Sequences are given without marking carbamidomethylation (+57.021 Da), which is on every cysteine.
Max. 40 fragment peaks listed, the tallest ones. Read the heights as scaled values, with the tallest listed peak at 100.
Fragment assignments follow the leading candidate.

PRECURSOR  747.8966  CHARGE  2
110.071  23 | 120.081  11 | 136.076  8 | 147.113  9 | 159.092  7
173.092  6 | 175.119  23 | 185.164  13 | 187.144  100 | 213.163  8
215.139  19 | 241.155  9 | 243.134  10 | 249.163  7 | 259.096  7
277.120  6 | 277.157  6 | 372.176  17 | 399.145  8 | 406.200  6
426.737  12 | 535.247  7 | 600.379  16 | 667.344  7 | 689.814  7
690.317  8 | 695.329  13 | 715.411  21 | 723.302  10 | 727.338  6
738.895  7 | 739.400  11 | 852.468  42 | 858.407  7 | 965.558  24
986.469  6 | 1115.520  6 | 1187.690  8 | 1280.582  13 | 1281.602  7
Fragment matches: imm. H 110.07 | a2 173.09 | y1 175.12 | y7++ 426.74 | y5 600.38 | y6 715.41 | precursor-H2O++ 738.90 | precursor-H2O++ iso1 739.40 | y7 852.47 | y8 965.56
First choice: EATDLLHDALQIR
ID confidence: 0.90
Alternatives: nothing close
Mods: none | Formula: C64H107N19O22 | Theoretical neutral mass: 1493.7838 Da | Mass error: -3.4 ppm | Backbone bonds with an ion: 5 of 12 | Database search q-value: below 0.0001 | Measured neutral mass: 1493.779 Da | Residues the ladder does not order: E1-L5, A9-I12

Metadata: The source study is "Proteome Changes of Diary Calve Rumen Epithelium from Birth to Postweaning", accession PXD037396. The sample was obtained from Bos taurus. The sample: strain: Holstein; material: rumen epithelium. Enzyme: trypsin. MS/MS on Q Exactive HF, fragmentation by HCD.